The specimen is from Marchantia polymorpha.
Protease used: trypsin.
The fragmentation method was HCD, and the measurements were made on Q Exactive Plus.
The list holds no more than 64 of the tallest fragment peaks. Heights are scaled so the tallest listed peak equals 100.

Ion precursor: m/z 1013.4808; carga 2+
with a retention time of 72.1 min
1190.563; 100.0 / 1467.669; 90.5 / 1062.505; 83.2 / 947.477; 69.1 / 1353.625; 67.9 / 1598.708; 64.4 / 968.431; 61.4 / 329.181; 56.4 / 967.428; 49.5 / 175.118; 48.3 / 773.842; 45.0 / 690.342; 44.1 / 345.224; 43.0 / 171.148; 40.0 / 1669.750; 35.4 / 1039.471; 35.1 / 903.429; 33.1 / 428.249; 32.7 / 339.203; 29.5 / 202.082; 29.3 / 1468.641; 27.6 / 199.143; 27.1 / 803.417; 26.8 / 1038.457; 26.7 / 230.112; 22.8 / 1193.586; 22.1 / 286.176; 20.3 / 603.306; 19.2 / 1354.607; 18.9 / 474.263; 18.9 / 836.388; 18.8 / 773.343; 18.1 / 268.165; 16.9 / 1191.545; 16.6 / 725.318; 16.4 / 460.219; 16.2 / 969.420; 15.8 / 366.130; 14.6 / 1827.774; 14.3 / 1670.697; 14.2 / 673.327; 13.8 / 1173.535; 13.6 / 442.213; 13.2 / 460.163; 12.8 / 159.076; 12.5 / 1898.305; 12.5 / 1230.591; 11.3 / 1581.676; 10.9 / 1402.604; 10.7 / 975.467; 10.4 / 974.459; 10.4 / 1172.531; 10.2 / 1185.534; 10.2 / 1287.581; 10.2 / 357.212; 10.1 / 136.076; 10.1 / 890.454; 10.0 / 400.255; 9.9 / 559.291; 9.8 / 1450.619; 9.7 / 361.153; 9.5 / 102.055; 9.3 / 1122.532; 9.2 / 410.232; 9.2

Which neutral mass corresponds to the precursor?
The calculation (m/z − 1.00728) × 2 returns 2024.947 Da.

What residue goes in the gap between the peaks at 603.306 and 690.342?
Observed difference: 87.036. Matching residue: serine (S). Residue mass: 87.032.

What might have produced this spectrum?
VVSAAMNYQDGSLSEEGLR
Confidence: 0.99

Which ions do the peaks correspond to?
[(175.118, "y1"), (345.224, "y3"), (474.263, "y4"), (603.306, "y5"), (690.342, "y6"), (803.417, "y7"), (890.454, "y8"), (947.477, "y9"), (1062.505, "y10"), (1190.563, "y11"), (1353.625, "y12"), (1467.669, "y13"), (1598.708, "y14"), (1669.750, "y15"), (199.143, "b2"), (286.176, "b3"), (357.212, "b4"), (428.249, "b5"), (559.291, "b6"), (673.327, "b7"), (836.388, "b8"), (1173.535, "y11-NH3"), (1581.676, "y14-NH3"), (268.165, "b3-H2O"), (339.203, "b4-H2O"), (171.148, "a2"), (400.255, "a5"), (159.076, "internal-SA"), (230.112, "internal-SAA"), (329.181, "internal-VSAA"), (361.153, "internal-SAAM"), (102.055, "E immonium"), (136.076, "Y immonium")]

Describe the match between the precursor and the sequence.
Since the calculated m/z is 1013.4809, the error works out to -0.1 ppm.

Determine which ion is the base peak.
The m/z 1190.563 peak is y11, meaning the last 11 residues (QDGSLSEEGLR), charge 1+.